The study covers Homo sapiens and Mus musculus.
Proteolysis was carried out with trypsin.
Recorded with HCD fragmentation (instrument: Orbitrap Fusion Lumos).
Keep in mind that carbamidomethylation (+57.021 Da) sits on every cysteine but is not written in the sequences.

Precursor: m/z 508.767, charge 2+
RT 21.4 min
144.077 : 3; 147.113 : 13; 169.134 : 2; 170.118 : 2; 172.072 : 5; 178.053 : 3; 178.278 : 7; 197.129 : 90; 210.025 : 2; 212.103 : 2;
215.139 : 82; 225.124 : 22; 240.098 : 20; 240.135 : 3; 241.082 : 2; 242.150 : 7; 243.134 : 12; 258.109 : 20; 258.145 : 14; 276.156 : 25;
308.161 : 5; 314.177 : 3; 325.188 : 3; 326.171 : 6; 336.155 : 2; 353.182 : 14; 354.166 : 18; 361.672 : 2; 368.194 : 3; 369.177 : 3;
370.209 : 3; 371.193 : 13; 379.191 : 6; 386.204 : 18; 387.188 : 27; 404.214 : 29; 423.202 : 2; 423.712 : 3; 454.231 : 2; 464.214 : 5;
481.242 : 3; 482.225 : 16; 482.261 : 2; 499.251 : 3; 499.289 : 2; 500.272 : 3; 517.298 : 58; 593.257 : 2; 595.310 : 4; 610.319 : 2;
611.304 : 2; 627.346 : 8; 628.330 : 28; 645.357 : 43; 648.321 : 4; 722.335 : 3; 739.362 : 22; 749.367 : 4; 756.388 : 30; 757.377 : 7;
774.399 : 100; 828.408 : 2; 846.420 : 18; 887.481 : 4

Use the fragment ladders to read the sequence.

In neutral form, the 2+ precursor at m/z 508.767 has a mass of 1015.519 Da.

y fragments, read from the C-terminus, starting with one water and one proton (19.018):
y1 147.113: +128.095 = K
y2 276.156: +129.043 = E
y3 404.214: +128.058 = Q
y4 517.298: +113.084 = L/I
y5 645.357: +128.059 = Q
y6 774.399: +129.042 = E
y7 887.481: +113.082 = L/I
Delta (MH+ - last y): 129.05 = E

Answer: the peptide is EIEQLQEK, with calculated mass 1015.519 Da. The masses do not tell L from I, so that choice is not read from the ladders.

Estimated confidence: 99%
Identified fragments: [(774.399, "y6+"), (215.139, "a2+"), (517.298, "y4+"), (645.357, "y5+"), (756.388, "y6-H2O+"), (404.214, "y3+"), (628.330, "y5-NH3+"), (387.188, "y3-NH3+"), (276.156, "y2+"), (225.124, "b2-H2O+"), (240.098, "int(EQ-H2O)"), (258.109, "int(EQ)"), (354.166, "b3-H2O+"), (386.204, "y3-H2O+"), (482.225, "b4-H2O+"), (353.182, "int(IEQ-H2O)"), (258.145, "y2-H2O+"), (147.113, "y1+"), (371.193, "int(IEQ)"), (243.134, "b2+"), (627.346, "y5-H2O+"), (757.377, "y6-NH3+"), (242.150, "int(QL)"), (379.191, "y6-NH3++"), (595.310, "b5-H2O+"), (887.481, "y7+"), (499.251, "int(EQLQ)"), (370.209, "int(QLQ)"), (500.272, "y4-NH3+"), (314.177, "y5-H2O++"), (499.289, "y4-H2O+")]